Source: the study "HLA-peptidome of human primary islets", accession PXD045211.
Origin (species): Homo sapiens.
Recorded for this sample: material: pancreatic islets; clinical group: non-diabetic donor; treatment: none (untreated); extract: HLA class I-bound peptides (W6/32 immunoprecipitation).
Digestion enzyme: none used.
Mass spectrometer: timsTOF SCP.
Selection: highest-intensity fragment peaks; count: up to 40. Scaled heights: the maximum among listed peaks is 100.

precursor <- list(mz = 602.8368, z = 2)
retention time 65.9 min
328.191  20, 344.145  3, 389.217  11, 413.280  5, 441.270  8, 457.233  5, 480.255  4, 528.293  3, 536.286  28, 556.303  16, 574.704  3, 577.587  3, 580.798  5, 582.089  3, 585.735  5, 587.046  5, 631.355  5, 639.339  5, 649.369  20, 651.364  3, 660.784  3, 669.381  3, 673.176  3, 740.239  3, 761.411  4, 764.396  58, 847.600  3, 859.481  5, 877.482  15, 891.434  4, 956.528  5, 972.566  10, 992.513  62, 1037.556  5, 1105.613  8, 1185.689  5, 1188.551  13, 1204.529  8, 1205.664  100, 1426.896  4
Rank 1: VLDLDLFRVD 0.99
PTMs: none
Chemical formula: C55H89N13O17
Monoisotopic mass: 1203.6499 Da
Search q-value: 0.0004
Taxon: Homo sapiens
Neutral mass: 1203.659 Da
Annotation: 389.217 -> y3, 536.286 -> y4, 649.369 -> y5, 764.396 -> y6, 877.482 -> y7, 992.513 -> y8, 1105.613 -> y9, 328.191 -> b3, 441.270 -> b4, 556.303 -> b5, 669.381 -> b6, 972.566 -> b8, 631.355 -> y5-H2O, 859.481 -> y7-H2O, 651.364 -> b6-H2O, 413.280 -> a4, 344.145 -> int(DLD), 457.233 -> int(LDLD)